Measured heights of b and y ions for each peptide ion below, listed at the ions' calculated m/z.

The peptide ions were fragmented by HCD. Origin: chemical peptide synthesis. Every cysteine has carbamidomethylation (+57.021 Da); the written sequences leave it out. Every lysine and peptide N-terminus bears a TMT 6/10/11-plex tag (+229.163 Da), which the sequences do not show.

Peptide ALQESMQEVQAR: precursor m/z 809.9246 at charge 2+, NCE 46
m/z 175.119: 660 [y1]
m/z 246.156: 170 [y2]
m/z 301.207: 1000 [b1]
m/z 374.215: 60 [y3]
m/z 414.291: 460 [b2]
m/z 473.283: 200 [y4]
m/z 542.350: 380 [b3]
m/z 671.393: 460 [b4]
m/z 758.425: 430 [b5]
m/z 889.465: 100 [b6]
m/z 948.457: 80 [y8]
m/z 1017.524: 90 [b7]
m/z 1077.499: 30 [y9]
m/z 1146.566: 40 [b8]

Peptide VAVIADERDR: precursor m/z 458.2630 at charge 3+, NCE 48
m/z 175.119: 780 [y1]
m/z 223.627: 290 [y3^2]
m/z 288.148: 770 [y4^2]
m/z 290.146: 440 [y2]
m/z 329.239: 640 [b1]
m/z 345.662: 10 [y5^2]
m/z 381.180: 10 [y6^2]
m/z 400.276: 1000 [b2]
m/z 437.723: 20 [y7^2]
m/z 487.257: 10 [y8^2]
m/z 499.344: 350 [b3]
m/z 522.775: 20 [y9^2]
m/z 575.290: 10 [y4]
m/z 612.428: 40 [b4]
m/z 798.492: 20 [b6]

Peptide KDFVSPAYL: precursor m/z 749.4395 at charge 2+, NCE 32
m/z 295.165: 220 [y2]
m/z 366.202: 20 [y3]
m/z 463.255: 140 [y4]
m/z 474.800: 250 [b4^2]
m/z 518.316: 540 [b5^2]
m/z 550.287: 40 [y5]
m/z 566.842: 150 [b6^2]
m/z 587.428: 40 [b1]
m/z 602.361: 1000 [b7^2]
m/z 683.892: 240 [b8^2]
m/z 702.455: 130 [b2]
m/z 849.523: 120 [b3]
m/z 948.592: 160 [b4]
m/z 1035.624: 180 [b5]
m/z 1203.714: 80 [b7]

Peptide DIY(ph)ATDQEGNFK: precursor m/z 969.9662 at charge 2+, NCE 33
m/z 345.197: 1000 [b1]
m/z 376.276: 630 [y1]
m/z 458.281: 470 [b2]
m/z 523.344: 310 [y2]
m/z 637.387: 120 [y3]
m/z 694.409: 470 [y4]
m/z 701.311: 340 [b3]
m/z 772.348: 180 [b4]
m/z 823.451: 180 [y5]
m/z 873.396: 90 [b5]
m/z 951.510: 590 [y6]
m/z 988.423: 610 [b6]
m/z 1066.537: 130 [y7]
m/z 1116.481: 80 [b7]
m/z 1167.584: 160 [y8]
m/z 1238.621: 160 [y9]
m/z 1245.524: 110 [b8]
m/z 1302.545: 50 [b9]
m/z 1416.588: 60 [b10]
m/z 1481.651: 80 [y10]
m/z 1563.657: 60 [b11]
m/z 1594.735: 70 [y11]

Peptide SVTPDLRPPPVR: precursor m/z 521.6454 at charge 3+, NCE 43
m/z 175.119: 590 [y1]
m/z 234.650: 80 [y4^2]
m/z 274.187: 10 [y2]
m/z 283.176: 190 [y5^2]
m/z 317.202: 300 [b1]
m/z 361.227: 40 [y6^2]
m/z 371.240: 120 [y3]
m/z 416.271: 370 [b2]
m/z 417.769: 870 [y7^2]
m/z 468.293: 270 [y4]
m/z 499.795: 220 [b7^2]
m/z 517.318: 380 [b3]
m/z 523.809: 20 [y9^2]
m/z 548.322: 210 [b8^2]
m/z 565.346: 1000 [y5]
m/z 596.848: 10 [b9^2]
m/z 645.374: 20 [b10^2]
m/z 694.909: 10 [b11^2]
m/z 729.398: 470 [b5]
m/z 842.482: 20 [b6]